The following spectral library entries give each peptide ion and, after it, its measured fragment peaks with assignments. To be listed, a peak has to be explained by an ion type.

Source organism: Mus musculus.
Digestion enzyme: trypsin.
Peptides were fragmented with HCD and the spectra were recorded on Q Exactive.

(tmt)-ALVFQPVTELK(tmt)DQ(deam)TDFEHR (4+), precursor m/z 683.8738
101.072/13 [imm. Q];
110.072/9 [imm. H];
120.081/100 [imm. F];
157.109/2 [y1-H2O];
158.092/2 [y1-NH3];
169.134/20 [int PV-CO];
175.119/17 [y1];
197.129/6 [int PV];
201.124/2 [int VT];
230.170/21 [whole tag];
231.098/2 [int TE];
273.212/5 [a1];
276.134/10 [int FQ];
280.166/3 [int PVT-H2O];
294.168/2 [y2-H2O];
298.176/3 [int PVT];
301.208/20 [b1];
312.178/18 [y2];
386.297/7 [a2];
414.292/48 [b2];
473.293/2 [int K(tmt)D];
485.366/9 [a3];
513.360/100 [b3];
586.379/1 [int LK(tmt)D];
588.290/14 [y4];
632.434/3 [a4];
660.429/24 [b4];
701.441/2 [int TELK(tmt)];
703.348/2 [y9²⁺];
759.891/3 [y10²⁺];
760.492/2 [a5];
788.487/16 [b5];
804.364/3 [y6];
824.412/2 [y11²⁺];
874.937/10 [y12²⁺];
924.471/2 [y13²⁺];
933.406/4 [y7];
972.998/6 [y14²⁺];
1048.432/2 [y8]
Posterior probability: 0.99

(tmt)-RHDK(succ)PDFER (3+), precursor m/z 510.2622
102.056/7 [imm. E];
110.072/29 [imm. H];
112.087/11 [imm. R-NH3];
120.081/15 [imm. F];
158.093/13 [y1-NH3];
175.119/72 [y1];
193.640/6 [b1²⁺];
213.087/13 [int PD];
226.119/5 [y3²⁺];
230.170/11 [whole tag];
249.123/5 [int FE-CO];
253.093/8 [int HD];
253.656/12 [b2-NH3²⁺];
262.169/8 [b2²⁺];
277.118/7 [int FE];
311.169/10 [b3-NH3²⁺];
319.683/100 [b3²⁺];
332.159/6 [y5²⁺];
360.156/6 [int PDF];
386.272/13 [b1];
433.738/7 [b4²⁺];
451.230/61 [y3];
489.200/4 [int PDFE];
506.306/8 [b2-NH3];
539.778/23 [b6²⁺];
549.230/6 [y4-NH3];
566.258/14 [y4];
621.330/17 [b3-NH3];
638.359/21 [b3];
663.310/34 [y5];
891.421/5 [y6]
Posterior probability: 0.90

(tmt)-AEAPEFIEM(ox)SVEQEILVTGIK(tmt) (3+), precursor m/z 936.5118
102.056/3 [imm. E];
120.081/18 [imm. F];
159.113/5 [int SV-CO];
187.108/2 [int SV];
201.124/4 [int VT];
217.064/8 [int M(ox)S-H2O];
229.119/2 [int VE];
230.170/27 [whole tag];
235.075/4 [int M(ox)S];
240.098/20 [int EQ-H2O];
243.134/5 [int IE];
258.109/13 [int EQ];
259.075/6 [int EM(ox)-H2O];
277.086/6 [int EM(ox)];
301.208/4 [b1];
353.182/3 [int QEI-H2O];
359.249/4 [y1-NH3];
369.141/7 [int EQE-H2O];
371.193/3 [int QEI];
376.276/100 [y1];
387.151/4 [int EQE];
390.170/3 [int IEM(ox)];
402.256/3 [a2];
430.250/17 [b2];
473.293/3 [a3];
489.361/30 [y2];
501.288/25 [b3];
546.382/76 [y3];
647.429/59 [y4];
727.383/28 [b5];
746.498/21 [y5];
846.457/4 [a6];
859.582/14 [y6];
874.451/41 [b6];
959.543/3 [a7];
972.669/4 [y7];
987.536/28 [b7];
1116.579/12 [b8]
Posterior probability: 0.99

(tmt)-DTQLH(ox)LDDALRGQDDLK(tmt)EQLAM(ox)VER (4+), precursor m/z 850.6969
110.072/10 [imm. H];
112.087/8 [imm. R-NH3];
158.092/10 [y1-NH3];
175.119/72 [y1];
230.170/47 [whole tag];
287.135/7 [y2-NH3];
344.146/7 [int LDD];
345.197/34 [b1];
446.246/13 [b2];
486.267/8 [y4-CH4SO];
557.305/7 [y5-CH4SO];
574.305/32 [b3];
659.391/7 [a4];
687.388/18 [b4];
798.446/8 [y7-CH4SO];
834.696/50 [p-CH4SO⁴⁺];
834.946/100 [p-CH4SO⁴⁺ 13C];
835.198/95 [p-CH4SO⁴⁺ 13C2];
840.442/19 [b5];
846.442/7 [y12²⁺];
889.461/7 [b19³⁺];
912.457/19 [b14²⁺];
927.493/16 [y8-CH4SO];
950.840/9 [b21³⁺];
969.972/33 [b15²⁺];
1068.551/25 [b7];
1183.578/16 [b8];
1184.584/19 [b8 13C]
Posterior probability: 0.90

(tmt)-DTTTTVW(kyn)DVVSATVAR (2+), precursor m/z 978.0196
112.087/8 [imm. R-NH3];
158.093/15 [y1-NH3];
175.119/54 [y1];
187.108/7 [int VS];
229.130/13 [y2-NH3];
230.171/59 [whole tag];
246.156/7 [y2];
306.109/15 [int W(kyn)D];
345.198/100 [b1];
405.178/10 [int VW(kyn)D];
418.250/32 [a2];
446.246/34 [b2];
446.274/7 [y4];
517.310/8 [y5];
519.300/15 [a3];
529.283/11 [b3-H2O];
547.293/36 [b3];
604.343/12 [y6];
620.346/11 [a4];
630.331/16 [b4-H2O];
648.341/36 [b4];
703.414/11 [y7];
721.393/13 [a5];
731.377/39 [b5-H2O];
749.388/42 [b5];
802.479/81 [y8];
830.448/22 [b6-H2O];
848.457/43 [b6];
917.506/16 [y9];
969.017/9 [p-H2O²⁺];
1038.527/9 [b7];
1090.554/24 [y10-NH3];
1107.580/22 [y10];
1153.560/34 [b8];
1206.646/15 [y11];
1252.627/7 [b9];
1307.693/11 [y12];
1408.741/7 [y13]
Posterior probability: 0.90

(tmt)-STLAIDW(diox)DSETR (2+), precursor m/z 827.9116
102.055/4 [imm. E];
112.087/9 [imm. R-NH3];
158.093/14 [y1-NH3];
175.119/42 [y1];
217.082/5 [int SE];
230.171/74 [whole tag];
258.156/4 [y2-H2O];
259.140/21 [y2-NH3];
276.167/100 [y2];
289.208/18 [a1];
317.203/33 [b1];
318.129/4 [int SET];
334.104/7 [int DW(diox)];
390.255/16 [a2];
400.240/12 [b2-H2O];
418.250/45 [b2];
449.130/5 [int DW(diox)D];
474.232/6 [y4-H2O];
492.242/84 [y4];
503.340/13 [a3];
513.324/8 [b3-H2O];
531.335/43 [b3];
574.376/8 [a4];
602.372/70 [b4];
607.269/4 [y5];
715.456/21 [b5];
808.311/28 [y6-NH3];
825.338/28 [y6];
830.483/28 [b6];
940.368/7 [y7];
1053.447/5 [y8];
1124.489/9 [y9];
1163.577/12 [b8];
1237.568/5 [y10];
1338.615/5 [y11]
Posterior probability: 0.90